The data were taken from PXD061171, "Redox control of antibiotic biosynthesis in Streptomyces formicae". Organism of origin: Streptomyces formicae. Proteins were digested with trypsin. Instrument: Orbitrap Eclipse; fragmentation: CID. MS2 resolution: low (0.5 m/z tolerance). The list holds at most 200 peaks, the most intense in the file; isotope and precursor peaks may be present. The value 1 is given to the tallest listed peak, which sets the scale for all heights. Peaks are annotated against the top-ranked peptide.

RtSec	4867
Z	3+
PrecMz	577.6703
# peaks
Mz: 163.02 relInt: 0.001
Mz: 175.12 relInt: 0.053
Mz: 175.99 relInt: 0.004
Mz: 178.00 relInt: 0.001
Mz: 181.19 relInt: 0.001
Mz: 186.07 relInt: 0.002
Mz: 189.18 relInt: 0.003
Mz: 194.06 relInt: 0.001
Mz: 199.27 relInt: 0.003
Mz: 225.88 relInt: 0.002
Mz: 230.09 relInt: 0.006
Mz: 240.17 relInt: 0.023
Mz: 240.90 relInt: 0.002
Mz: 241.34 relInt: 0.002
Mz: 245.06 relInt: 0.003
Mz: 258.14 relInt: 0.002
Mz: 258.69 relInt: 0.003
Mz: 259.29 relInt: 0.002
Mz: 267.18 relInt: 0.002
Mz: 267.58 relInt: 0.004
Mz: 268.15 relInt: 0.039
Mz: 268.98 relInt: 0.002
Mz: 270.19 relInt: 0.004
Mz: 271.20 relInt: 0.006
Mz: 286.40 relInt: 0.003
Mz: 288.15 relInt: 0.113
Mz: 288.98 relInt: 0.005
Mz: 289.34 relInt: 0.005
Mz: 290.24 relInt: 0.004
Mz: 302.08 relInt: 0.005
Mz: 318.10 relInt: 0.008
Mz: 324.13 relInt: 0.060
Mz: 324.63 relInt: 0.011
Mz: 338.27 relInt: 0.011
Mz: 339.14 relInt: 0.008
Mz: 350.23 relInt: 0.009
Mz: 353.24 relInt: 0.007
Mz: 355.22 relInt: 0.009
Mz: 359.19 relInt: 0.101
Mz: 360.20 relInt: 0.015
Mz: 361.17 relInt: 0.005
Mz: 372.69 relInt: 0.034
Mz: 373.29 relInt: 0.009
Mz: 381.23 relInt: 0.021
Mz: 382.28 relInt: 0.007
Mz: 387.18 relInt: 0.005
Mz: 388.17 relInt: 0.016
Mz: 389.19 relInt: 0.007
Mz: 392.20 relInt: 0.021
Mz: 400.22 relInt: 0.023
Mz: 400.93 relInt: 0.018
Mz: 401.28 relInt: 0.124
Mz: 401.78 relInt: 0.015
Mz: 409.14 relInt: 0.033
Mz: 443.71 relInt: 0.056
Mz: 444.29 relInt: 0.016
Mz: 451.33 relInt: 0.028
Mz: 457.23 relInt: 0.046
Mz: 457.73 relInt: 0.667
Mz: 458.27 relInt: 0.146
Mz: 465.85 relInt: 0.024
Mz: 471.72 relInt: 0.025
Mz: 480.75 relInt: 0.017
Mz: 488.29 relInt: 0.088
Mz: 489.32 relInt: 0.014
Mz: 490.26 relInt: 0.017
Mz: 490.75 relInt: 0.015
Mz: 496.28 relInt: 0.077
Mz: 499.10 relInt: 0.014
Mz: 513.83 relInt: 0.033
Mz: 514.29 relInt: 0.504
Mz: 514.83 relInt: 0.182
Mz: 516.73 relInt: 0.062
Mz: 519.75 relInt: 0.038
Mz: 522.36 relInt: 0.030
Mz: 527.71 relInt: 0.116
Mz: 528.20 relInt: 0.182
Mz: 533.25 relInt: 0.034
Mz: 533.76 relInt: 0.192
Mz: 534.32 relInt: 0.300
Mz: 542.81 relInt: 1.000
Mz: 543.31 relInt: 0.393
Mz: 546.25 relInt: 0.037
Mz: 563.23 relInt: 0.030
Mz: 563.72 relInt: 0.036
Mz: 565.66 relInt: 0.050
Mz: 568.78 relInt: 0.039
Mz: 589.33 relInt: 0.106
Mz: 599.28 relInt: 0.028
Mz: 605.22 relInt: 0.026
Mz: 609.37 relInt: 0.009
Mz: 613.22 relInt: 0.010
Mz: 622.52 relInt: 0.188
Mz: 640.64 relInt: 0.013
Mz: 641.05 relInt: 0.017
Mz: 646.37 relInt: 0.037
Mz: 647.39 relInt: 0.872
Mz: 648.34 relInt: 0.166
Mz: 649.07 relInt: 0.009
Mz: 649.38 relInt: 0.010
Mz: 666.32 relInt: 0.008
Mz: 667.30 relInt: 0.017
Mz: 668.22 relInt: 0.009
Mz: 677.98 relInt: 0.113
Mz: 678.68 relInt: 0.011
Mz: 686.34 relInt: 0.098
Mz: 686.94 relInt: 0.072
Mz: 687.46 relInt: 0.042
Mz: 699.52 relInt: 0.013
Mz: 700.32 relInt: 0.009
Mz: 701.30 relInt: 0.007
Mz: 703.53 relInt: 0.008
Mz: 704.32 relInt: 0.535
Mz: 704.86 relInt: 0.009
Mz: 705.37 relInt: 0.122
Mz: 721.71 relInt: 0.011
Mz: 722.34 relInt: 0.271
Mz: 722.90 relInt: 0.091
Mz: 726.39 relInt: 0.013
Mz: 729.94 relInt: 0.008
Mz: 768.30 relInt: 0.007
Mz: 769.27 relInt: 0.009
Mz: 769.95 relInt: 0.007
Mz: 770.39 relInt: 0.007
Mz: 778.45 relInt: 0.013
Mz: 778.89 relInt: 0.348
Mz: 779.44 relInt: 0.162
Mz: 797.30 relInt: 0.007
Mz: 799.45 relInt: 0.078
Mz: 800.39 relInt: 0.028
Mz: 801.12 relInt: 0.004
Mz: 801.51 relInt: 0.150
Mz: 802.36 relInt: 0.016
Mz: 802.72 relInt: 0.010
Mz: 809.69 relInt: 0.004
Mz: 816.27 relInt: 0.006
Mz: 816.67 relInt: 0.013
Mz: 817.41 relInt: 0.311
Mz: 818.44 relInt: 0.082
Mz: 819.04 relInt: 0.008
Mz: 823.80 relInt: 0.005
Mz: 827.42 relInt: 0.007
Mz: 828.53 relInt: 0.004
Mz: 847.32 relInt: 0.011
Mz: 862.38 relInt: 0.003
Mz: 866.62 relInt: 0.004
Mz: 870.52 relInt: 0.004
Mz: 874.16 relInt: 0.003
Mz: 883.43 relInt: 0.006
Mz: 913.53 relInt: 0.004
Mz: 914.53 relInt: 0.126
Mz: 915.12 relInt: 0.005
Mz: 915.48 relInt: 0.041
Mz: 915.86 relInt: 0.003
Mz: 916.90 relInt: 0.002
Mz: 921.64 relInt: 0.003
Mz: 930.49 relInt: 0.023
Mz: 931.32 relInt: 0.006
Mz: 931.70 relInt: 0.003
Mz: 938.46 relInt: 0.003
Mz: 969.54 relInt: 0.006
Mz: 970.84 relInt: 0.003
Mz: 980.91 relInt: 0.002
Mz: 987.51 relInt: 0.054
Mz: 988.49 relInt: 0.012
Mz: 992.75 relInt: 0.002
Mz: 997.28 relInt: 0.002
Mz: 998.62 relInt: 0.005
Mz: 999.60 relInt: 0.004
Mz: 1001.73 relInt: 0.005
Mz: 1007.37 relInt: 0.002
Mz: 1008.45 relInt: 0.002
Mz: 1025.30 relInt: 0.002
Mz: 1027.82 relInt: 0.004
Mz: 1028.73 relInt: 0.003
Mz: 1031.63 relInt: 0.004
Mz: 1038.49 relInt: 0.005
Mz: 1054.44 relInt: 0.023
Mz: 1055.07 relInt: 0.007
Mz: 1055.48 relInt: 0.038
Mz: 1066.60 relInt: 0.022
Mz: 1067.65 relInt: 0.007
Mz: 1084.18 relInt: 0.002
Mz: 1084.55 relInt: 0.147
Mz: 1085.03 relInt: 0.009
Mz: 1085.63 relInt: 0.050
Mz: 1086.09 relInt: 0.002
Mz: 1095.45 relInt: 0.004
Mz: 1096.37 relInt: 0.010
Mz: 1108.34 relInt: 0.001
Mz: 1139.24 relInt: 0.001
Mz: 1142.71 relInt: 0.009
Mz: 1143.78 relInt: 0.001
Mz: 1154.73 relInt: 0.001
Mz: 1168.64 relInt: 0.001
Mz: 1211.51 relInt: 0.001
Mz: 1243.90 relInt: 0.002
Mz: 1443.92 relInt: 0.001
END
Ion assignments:
175.12 y1
288.15 y2
359.19 y3
360.20 y3 M+1
400.22 y7-H2O^2
409.14 y7^2
457.73 b6^2
465.85 y8^2
488.29 y4
489.32 y4 M+1
514.29 b7^2
533.76 y10-H2O^2
534.32 b2
542.81 y10^2
589.33 y5
599.28 y11^2
622.52 b9^2
647.39 b3
648.34 b3 M+1
677.98 b10-H2O^2
686.34 y6-H2O
686.94 b10^2
704.32 y6
722.34 b11^2
778.89 b12^2
799.45 y7-H2O
801.51 b5
802.36 b5 M+1
817.41 y7
818.44 y7 M+1
914.53 b6
930.49 y8
931.32 y8 M+1
987.51 y9
988.49 y9 M+1
1066.60 y10-H2O
1067.65 y10-H2O M+1
1084.55 y10
Ranked matches: {"[TMTpro]-TQLPGLLDTEAIR": 0.99}
Molecular formula: C70[13C]7H132N18[15N]2O24; Theoretical neutral mass: 1729.9899 Da; Precursor error: -0.5 ppm; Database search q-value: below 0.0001; Observed mass: 1729.989 Da; Order taken from the database: T1-Q2